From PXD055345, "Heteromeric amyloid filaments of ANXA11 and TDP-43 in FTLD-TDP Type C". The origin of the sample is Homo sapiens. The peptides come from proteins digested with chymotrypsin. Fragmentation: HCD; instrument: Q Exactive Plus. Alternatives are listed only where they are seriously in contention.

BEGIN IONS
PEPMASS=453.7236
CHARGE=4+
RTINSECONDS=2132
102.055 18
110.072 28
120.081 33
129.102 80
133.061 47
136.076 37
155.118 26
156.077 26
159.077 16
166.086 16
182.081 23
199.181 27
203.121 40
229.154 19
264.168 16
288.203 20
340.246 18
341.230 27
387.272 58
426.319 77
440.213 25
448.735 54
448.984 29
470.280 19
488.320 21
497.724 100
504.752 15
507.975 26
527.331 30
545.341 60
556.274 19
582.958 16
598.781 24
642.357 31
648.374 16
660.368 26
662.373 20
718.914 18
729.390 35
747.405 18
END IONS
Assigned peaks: y2 +RL = 288.203; y3 +V = 387.272; y4 +T = 488.320; y5 +G = 545.341; y6 +D = 660.368; y7 +S = 747.405; b8^2+ = 440.213; b9^2+ +D = 497.724; y5-H2O = 527.331; y5-H2O^2+ = 264.168; y6-H2O = 642.357; y7-H2O = 729.390; a2 = 203.121; int AS = 159.077; imm(H) = 110.072
First choice: VMKHN[Deamidated]GPNDASDGTVRL
Probability correct: 0.80
Other candidates: VMKHNGPN[Deamidated]DASDGTVRL, 0.10
Protein match: Heterogeneous nuclear ribonucleoprotein H3 (HNRNPH3, P31942) | Location: 4-20 | Precursor neutral mass: 1810.865 Da